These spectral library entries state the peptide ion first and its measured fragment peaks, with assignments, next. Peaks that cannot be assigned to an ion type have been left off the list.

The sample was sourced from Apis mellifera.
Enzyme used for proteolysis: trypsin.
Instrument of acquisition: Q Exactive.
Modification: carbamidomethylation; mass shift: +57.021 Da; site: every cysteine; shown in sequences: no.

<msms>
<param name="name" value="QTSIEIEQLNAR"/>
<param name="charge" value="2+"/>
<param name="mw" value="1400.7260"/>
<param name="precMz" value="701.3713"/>
<x>175.119 212.103 215.139 230.113 243.134 299.135 360.196 473.285 541.261 601.345 730.381 843.471 954.492 972.512 1085.586 1172.626 1273.691</x>
<i>270 82 58 162 168 53 69 69 91 362 602 870 213 780 297 999 92</i>
<label>"y1" "b2-H2O" "internal IE-CO" "b2" "internal IE" "b3-H2O" "y3" "y4" "b5-H2O" "y5" "y6" "y7" "y8-H2O" "y8" "y9" "y10" "y11"</label>
</msms>
Match probability: 99%

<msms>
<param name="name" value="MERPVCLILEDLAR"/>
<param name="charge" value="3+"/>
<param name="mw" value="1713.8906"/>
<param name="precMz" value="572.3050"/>
<x>133.043 158.092 169.134 175.119 197.128 215.138 229.128 243.135 246.156 358.160 359.239 417.190 474.266 585.313 603.309 613.312 699.370 716.393 745.342 773.341 829.479 858.431 886.426 942.565 971.512 999.508</x>
<i>66 33 43 165 28 51 31 45 46 87 298 56 263 142 468 190 26 999 219 543 234 687 579 47 203 212</i>
<label>"imm(C(cam))" "y1-NH3" "internal PV-CO" "y1" "internal PV" "internal LE-CO" "y2-NH3" "internal LE" "y2" "internal LED" "y3" "b3" "y4" "a5" "y5" "b5" "y6-NH3" "y6" "a6" "b6" "y7" "a7" "b7" "y8" "a8" "b8"</label>
</msms>
Match probability: 99%

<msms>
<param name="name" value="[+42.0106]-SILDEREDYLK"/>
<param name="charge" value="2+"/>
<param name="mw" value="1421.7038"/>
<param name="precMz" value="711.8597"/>
<x>129.102 130.086 136.076 147.113 225.123 243.134 260.195 423.258 530.221 823.417 952.473 1000.456 1067.495 1163.513 1180.573 1248.602 1276.585 1422.710</x>
<i>200 176 180 230 127 68 85 58 98 32 155 999 178 338 87 216 102 291</i>
<label>"y1-H2O" "y1-NH3" "imm(Y)" "y1" "b2-H2O" "b2" "y2" "y3" "internal DERE" "y6" "y7" "b8" "y8" "b9" "y9" "a10" "b10" "p"</label>
</msms>
Match probability: 99%

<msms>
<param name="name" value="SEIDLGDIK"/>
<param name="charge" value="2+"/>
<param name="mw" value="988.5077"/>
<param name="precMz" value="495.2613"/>
<x>129.102 130.086 147.113 189.087 201.123 217.082 229.118 242.186 260.197 286.139 375.223 399.223 401.166 432.245 445.192 486.251 545.329 660.357 773.439</x>
<i>360 181 358 999 237 692 269 79 658 289 86 63 397 288 53 94 570 807 693</i>
<label>"y1-H2O" "y1-NH3" "y1" "a2" "internal ID-CO" "b2" "internal ID" "y2-H2O" "y2" "internal DLG" "y3" "internal IDLG" "internal DLGD" "y4" "b4" "p-H2O^2" "y5" "y6" "y7"</label>
</msms>
Match probability: 99%